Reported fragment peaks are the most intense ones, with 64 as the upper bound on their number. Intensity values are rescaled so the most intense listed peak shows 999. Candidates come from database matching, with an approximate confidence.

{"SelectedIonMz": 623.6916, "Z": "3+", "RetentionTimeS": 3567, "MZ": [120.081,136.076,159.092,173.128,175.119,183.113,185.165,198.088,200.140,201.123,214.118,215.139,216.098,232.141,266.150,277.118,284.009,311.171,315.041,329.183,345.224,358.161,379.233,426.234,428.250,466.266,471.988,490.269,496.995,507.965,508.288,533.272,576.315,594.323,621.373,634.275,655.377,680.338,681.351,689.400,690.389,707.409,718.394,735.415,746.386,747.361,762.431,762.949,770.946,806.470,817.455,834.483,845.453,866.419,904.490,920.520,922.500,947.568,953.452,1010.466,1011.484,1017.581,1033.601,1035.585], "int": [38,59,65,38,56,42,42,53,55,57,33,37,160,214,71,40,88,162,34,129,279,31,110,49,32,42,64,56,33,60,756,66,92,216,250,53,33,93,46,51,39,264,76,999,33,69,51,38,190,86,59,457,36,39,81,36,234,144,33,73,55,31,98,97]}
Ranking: {"ISQPPALSQLVNLYLGR": "99%"}
Modified residues: none | Chemical formula: C85H141N23O24 | Calculated monoisotopic mass: 1868.0520 Da | Share of listed intensity explained: 80% | Cleavages seen: 13 of 16 | Protein: Ribosome quality control complex subunit TCF25 (TCF25, Q9BQ70) | Position in protein: 489-505 | Neutral mass: 1868.053 Da
Fragment matches: 175.119 y1 | 232.141 y2 | 345.224 y3 | 508.288 y4 | 621.373 y5 | 735.415 y6 | 834.483 y7 | 947.568 y8 | 770.946 y14++ | 201.123 b2 | 329.183 b3 | 426.234 b4 | 594.323 b6 | 707.409 b7 | 922.500 b9 | 1035.585 b10 | 718.394 y6-NH3 | 817.455 y7-NH3 | 762.431 y14-NH3++ | 183.113 b2-H2O | 311.171 b3-H2O | 576.315 b6-H2O | 689.400 b7-H2O | 690.389 b7-NH3 | 904.490 b9-H2O | 1017.581 b10-H2O | 173.128 a2 | 198.088 int(SQ-H2O) | 214.118 int(VN) | 216.098 int(SQ) | 266.150 int(PPA) | 379.233 int(PPAL) | 428.250 int(SQLV) | 466.266 int(PPALS) | 490.269 int(VNLY) | 136.076 imm. Y

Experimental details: The biological material was derived from Homo sapiens. Fragmentation = HCD.